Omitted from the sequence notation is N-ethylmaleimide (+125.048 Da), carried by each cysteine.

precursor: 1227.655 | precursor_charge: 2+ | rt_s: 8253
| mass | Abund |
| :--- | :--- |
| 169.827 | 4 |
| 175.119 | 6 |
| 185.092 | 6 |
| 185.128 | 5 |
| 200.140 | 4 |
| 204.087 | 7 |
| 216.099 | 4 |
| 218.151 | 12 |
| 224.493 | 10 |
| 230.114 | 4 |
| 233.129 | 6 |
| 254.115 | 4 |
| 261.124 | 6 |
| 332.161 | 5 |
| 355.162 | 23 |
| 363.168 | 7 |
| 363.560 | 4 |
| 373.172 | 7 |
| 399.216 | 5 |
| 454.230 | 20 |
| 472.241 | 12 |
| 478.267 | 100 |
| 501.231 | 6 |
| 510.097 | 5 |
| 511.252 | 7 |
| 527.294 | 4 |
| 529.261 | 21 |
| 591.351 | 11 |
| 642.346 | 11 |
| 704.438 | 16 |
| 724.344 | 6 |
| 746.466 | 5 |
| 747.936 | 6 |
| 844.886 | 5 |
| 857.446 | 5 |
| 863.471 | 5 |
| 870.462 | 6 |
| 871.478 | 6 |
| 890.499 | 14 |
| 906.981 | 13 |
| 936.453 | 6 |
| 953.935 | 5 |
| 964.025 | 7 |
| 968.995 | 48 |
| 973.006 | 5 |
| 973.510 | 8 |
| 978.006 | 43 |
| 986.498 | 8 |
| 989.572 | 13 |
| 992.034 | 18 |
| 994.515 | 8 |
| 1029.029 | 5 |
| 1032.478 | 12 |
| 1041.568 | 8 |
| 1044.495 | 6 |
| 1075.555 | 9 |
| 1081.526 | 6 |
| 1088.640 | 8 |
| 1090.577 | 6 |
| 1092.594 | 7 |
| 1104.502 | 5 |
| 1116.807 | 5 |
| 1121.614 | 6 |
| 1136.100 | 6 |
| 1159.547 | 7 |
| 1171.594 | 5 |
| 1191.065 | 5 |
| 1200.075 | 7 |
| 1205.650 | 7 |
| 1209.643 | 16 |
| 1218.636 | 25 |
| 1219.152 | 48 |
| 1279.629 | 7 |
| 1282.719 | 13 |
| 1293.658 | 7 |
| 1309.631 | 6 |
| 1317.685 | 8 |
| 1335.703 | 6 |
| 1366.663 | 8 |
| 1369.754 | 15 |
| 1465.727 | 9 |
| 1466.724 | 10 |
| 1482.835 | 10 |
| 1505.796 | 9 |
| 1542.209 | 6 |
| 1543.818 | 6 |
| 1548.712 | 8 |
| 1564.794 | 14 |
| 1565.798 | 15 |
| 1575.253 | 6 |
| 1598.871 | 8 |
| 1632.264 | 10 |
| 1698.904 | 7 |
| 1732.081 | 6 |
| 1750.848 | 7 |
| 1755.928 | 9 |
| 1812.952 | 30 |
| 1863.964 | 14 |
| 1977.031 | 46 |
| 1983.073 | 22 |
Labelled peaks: 218.151 (y2) | 478.267 (y4) | 591.351 (y5) | 704.438 (y6) | 890.499 (y8) | 989.572 (y9) | 1088.640 (y10) | 1282.719 (y12) | 1369.754 (y13) | 1482.835 (y14) | 1698.904 (y16) | 1755.928 (y17) | 1812.952 (y18) | 906.981 (y18^2+) | 1983.073 (y20) | 992.034 (y20^2+) | 1041.568 (y21^2+) | 185.092 (b2) | 373.172 (b4) | 472.241 (b5) | 529.261 (b6) | 642.346 (b7) | 857.446 (b10) | 1366.663 (b15) | 1465.727 (b16) | 1564.794 (b17) | 1863.964 (b20) | 1977.031 (b21) | 200.140 (y2-H2O) | 254.115 (b3-H2O) | 355.162 (b4-H2O) | 454.230 (b5-H2O) | 511.252 (b6-H2O) | 1218.636 (parent-H2O^2+) | 216.099 (int(GGT)) | 233.129 (int(PY-CO)) | 261.124 (int(PY)) | 332.161 (int(PYA)) | 1466.724 (b16 isotope) | 1565.798 (b17 isotope)
Peptide call: (ac)-AASTVGLGGTDLSGHVVGELLPYAK (75%)
Precursor neutral mass: 2453.295 Da

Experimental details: The sample analysed here came from Drosophila melanogaster. Conditions of this sample: strain: S2R+; material: cells; silac mix: Hakai knockdown (heavy) vs lacZ control knockdown (light), forward. Digestion: trypsin. Setup: Q Exactive Plus, HCD.